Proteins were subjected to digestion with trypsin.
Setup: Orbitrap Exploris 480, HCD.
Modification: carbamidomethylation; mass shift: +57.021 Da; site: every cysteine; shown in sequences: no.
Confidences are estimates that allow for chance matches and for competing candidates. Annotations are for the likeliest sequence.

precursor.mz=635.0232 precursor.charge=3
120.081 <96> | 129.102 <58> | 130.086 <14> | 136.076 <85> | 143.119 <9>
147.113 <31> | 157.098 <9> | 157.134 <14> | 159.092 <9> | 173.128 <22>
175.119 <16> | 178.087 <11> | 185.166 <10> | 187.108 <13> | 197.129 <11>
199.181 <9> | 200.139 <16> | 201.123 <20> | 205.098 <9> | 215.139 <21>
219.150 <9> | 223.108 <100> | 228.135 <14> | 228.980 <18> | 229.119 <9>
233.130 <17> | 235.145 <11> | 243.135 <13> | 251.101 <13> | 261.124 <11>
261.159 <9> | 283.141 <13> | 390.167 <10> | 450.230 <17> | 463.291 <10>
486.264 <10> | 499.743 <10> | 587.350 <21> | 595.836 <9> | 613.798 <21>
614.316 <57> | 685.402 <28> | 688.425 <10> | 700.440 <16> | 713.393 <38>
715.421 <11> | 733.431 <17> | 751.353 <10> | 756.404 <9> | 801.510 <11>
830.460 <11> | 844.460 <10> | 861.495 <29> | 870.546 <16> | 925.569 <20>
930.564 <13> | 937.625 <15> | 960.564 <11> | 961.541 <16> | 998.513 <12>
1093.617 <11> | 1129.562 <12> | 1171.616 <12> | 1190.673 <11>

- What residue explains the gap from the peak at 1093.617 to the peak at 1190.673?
  A gap of 97.056 fits proline (P), residue mass 97.053.

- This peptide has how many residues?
  Number of residues: 16.

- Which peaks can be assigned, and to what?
  129.10: y1-H2O, 130.09: y1-NH3, 136.08: imm. Y, 147.11: y1, 178.09: b3-H2O++, 390.17: internal-PYE, 486.26: b4, 595.84: y10++, 614.32: b5, 685.40: a6, 688.43: y6, 713.39: b6, 801.51: y7, 830.46: y14++, 930.56: y8, 1093.62: y9, 1190.67: y10

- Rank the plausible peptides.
  SRELQVPYELVELTVK
Assignment confidence: high